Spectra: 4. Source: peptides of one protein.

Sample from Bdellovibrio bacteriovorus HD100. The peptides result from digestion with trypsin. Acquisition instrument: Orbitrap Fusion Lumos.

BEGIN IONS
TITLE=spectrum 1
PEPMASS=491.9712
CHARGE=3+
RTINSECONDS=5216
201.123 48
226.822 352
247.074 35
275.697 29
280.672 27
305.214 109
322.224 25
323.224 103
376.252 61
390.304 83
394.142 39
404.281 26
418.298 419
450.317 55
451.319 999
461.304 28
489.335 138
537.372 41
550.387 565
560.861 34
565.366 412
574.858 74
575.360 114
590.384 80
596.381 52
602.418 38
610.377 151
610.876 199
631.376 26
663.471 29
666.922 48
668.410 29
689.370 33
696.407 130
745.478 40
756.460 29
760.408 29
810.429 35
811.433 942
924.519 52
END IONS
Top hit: (tmtpro)-LFMDIVK(tmtpro) [confident]
Peak labels:
247.074	internal MD
275.697	y2^2
305.214	cleaved tag
390.304	a1
394.142	internal FMD
418.298	b1
451.319	y1
537.372	a2
550.387	y2
565.366	b2
663.471	y3
668.410	a3
696.407	b3
811.433	b4
924.519	b5

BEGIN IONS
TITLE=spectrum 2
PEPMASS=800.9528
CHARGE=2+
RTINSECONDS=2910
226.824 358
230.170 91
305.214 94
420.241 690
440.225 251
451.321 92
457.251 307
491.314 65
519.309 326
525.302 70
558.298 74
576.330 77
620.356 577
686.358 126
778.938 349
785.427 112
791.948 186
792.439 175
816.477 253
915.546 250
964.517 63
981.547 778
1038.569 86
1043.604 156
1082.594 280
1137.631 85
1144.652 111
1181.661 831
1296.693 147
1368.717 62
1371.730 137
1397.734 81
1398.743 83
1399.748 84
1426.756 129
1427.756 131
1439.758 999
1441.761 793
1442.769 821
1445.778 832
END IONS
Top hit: (tmtpro)-DVTPVVQTPANR [confident]
Peak labels:
305.214	cleaved tag
420.241	b1
440.225	y4-17
457.251	y4
491.314	a2
519.309	b2
525.302	internal PVVQT
558.298	y5
620.356	b3
686.358	y6
785.427	y7
791.948	prec-18^2
792.439	prec-17^2
816.477	b5
915.546	b6
964.517	y9-17
981.547	y9
1043.604	b7
1082.594	y10
1144.652	b8
1181.661	y11

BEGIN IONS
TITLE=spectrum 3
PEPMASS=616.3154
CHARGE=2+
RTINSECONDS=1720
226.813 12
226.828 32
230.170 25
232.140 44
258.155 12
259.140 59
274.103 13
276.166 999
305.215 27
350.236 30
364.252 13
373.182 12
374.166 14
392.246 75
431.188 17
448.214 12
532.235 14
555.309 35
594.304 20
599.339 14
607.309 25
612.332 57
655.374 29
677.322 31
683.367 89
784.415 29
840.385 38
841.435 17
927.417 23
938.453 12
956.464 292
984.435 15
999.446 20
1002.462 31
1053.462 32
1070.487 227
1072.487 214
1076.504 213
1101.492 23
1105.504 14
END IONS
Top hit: (tmtpro)-SYGATGDTR [confident]
Peak labels:
258.155	y2-18
259.140	y2-17
274.103	internal TGD
276.166	y2
305.215	cleaved tag
364.252	a1
373.182	y3-18
374.166	y3-17
392.246	b1
431.188	y4-17
448.214	y4
532.235	y5-17
555.309	b2
607.309	prec-18^2
612.332	b3
655.374	a4
677.322	y7
683.367	b4
784.415	b5
840.385	y8
841.435	b6
938.453	b7-18
956.464	b7

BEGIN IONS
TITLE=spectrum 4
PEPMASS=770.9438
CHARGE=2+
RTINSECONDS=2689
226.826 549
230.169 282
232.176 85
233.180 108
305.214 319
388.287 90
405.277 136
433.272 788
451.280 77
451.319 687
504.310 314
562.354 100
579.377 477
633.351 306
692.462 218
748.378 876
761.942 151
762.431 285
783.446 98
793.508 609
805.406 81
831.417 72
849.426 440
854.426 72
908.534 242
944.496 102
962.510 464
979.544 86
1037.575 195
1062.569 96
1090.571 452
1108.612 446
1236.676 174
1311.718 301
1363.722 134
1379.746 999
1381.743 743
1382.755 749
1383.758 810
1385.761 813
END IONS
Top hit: (tmtpro)-QAEDTLQK(tmtpro) [confident]
Peak labels:
305.214	cleaved tag
405.277	a1
433.272	b1
451.319	y1
504.310	b2
562.354	y2-17
579.377	y2
633.351	b3
692.462	y3
748.378	b4
761.942	prec-18^2
762.431	prec-17^2
793.508	y4
831.417	b5-18
849.426	b5
908.534	y5
944.496	b6-18
962.510	b6
1037.575	y6
1062.569	a7
1090.571	b7
1108.612	y7

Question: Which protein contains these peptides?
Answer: Uncharacterized protein (Bd3119, Q6MIN4).

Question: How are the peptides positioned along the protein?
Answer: LFMDIVK (61-67), DVTPVVQTPANR (122-133), SYGATGDTR (143-151), QAEDTLQK (284-291).

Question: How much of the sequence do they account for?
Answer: Sequence coverage: 36/590 residues, 6%.